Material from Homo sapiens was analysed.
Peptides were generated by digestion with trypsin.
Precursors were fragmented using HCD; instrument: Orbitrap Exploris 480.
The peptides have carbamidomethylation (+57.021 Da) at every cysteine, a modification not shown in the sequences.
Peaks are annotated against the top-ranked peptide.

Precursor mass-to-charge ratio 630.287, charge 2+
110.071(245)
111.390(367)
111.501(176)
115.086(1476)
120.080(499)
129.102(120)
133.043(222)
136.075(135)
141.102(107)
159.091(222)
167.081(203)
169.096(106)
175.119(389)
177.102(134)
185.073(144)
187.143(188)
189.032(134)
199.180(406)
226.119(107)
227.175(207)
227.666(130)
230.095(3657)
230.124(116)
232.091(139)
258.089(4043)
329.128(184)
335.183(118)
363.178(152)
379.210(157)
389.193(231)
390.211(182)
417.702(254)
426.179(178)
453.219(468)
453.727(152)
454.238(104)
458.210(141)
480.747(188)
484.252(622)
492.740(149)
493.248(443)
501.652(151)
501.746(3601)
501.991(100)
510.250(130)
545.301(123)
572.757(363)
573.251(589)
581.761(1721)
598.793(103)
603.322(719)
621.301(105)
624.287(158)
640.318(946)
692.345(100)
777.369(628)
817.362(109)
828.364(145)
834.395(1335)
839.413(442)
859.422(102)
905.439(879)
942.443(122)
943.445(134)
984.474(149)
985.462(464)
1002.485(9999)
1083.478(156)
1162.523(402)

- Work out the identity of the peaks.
  - 175.119: y1
- 379.210: y3
- 493.248: y4
- 640.318: y5
- 777.369: y6
- 389.193: y6(2+)
- 834.395: y7
- 417.702: y7(2+)
- 905.439: y8
- 453.219: y8(2+)
- 1002.485: y9
- 501.746: y9(2+)
- 1162.523: y10
- 581.761: y10(2+)
- 258.089: b2
- 426.179: b4
- 817.362: y7-17
- 985.462: y9-17
- 573.251: y10-17(2+)
- 230.095: a2
- 141.102: internal PA-28
- 169.096: internal PA
- 226.119: internal PAG
- 329.128: internal CPA
- 363.178: internal PAGH
- 624.287: internal PAGHFN
- 110.071: imm H
- 120.080: imm F
- 133.043: imm C(cam)

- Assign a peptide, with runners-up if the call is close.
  {"PCPAGHFNGFR": "99%"}

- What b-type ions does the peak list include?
  b2 and b4.

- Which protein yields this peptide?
  Galectin-3-binding protein (LGALS3BP, Q08380), residues 560 to 570.